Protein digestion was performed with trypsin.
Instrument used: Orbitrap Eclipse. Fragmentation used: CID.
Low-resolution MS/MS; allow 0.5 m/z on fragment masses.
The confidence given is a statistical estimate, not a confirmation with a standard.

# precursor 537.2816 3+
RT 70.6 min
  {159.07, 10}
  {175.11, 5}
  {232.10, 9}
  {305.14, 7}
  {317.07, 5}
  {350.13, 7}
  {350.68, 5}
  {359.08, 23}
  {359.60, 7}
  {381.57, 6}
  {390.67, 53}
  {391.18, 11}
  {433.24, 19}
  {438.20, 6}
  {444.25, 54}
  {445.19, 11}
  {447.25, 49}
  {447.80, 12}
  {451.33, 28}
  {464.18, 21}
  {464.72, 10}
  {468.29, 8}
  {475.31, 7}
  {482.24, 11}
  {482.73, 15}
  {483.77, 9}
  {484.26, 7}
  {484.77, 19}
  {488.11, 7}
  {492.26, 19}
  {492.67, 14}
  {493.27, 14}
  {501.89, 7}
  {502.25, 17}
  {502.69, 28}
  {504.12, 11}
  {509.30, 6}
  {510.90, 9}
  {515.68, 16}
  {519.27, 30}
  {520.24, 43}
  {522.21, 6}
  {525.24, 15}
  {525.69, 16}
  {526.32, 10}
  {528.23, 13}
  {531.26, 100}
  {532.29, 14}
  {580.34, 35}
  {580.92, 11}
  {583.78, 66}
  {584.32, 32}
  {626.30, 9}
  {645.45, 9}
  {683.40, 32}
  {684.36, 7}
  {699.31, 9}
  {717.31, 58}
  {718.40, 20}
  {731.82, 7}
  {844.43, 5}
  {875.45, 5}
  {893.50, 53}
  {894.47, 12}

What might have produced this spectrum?
[TMTpro]-YASGPLWSPDGR
Confidence: almost certain

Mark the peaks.
immonium W (159.07), y1 (175.11), y2 (232.10), y6-H2O(2+) (350.13), y6(2+) (359.08), b5(2+) (390.67), y4 (444.25), y4 13C (445.19), b6(2+) (447.25), y8(2+) (464.18), b1 (468.29), y9(2+) (492.67), y5 (531.26), y5 13C (532.29), b8(2+) (583.78), b3 (626.30), b4 (683.40), b4 13C (684.36), y6-H2O (699.31), y6 (717.31), b6-H2O (875.45), b6 (893.50), b6 13C (894.47)

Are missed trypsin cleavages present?
The peptide contains none.